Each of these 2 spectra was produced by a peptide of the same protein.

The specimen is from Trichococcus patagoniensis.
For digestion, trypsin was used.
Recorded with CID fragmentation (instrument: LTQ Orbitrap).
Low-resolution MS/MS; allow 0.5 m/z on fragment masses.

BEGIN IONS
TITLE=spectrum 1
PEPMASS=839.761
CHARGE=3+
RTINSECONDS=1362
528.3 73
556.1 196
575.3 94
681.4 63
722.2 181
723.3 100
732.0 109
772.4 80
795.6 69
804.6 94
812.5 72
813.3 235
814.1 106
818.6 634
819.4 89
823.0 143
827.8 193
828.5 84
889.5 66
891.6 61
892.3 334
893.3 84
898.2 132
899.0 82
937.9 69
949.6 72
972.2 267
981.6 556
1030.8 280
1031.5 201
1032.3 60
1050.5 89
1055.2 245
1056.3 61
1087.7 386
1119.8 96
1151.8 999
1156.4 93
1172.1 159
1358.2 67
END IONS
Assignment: SKGALVSTETGKTTTYGIM(ox)GVEDR - confident
What each peak is: b6 = 556.1; y5 = 575.3; b14^2 = 681.4; y6 = 722.2; y6 iso1 = 723.3; b15^2 = 732.0; y14^2 = 772.4; b16^2 = 813.3; y15^2 = 823.0; b18-18^2 = 889.5; y8 = 892.3; y8 iso1 = 893.3; b18^2 = 898.2; y17^2 = 937.9; b19^2 = 972.2; y18^2 = 981.6; y19^2 = 1030.8; b11 = 1031.5; b21^2 = 1050.5; y9 = 1055.2; y9 iso1 = 1056.3; y20^2 = 1087.7; y22^2 = 1151.8; y10 = 1156.4; b23^2 = 1172.1

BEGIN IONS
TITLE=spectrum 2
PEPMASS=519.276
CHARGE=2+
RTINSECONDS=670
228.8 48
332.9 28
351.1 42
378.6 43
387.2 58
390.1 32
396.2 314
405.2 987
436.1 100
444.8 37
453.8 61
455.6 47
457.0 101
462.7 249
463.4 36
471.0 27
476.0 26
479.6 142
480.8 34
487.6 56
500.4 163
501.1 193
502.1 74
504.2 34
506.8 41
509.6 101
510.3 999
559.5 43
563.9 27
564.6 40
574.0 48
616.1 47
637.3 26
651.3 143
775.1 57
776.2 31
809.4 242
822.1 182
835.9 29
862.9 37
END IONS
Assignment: LDGTSKNFR - confident
What each peak is: b4 = 387.2; y7-18^2 = 396.2; y7^2 = 405.2; y3 = 436.1; y8^2 = 462.7; p-18^2 = 510.3; y5 = 651.3; y7 = 809.4

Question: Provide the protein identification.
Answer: Large ribosomal subunit assembly factor BipA (bipA, A0A2T5IRC9).

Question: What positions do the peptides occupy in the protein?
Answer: LDGTSKNFR (246-254), SKGALVSTETGKTTTYGIMGVEDR (488-511).

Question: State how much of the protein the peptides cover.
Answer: 33 of the 612 residues, or 5%.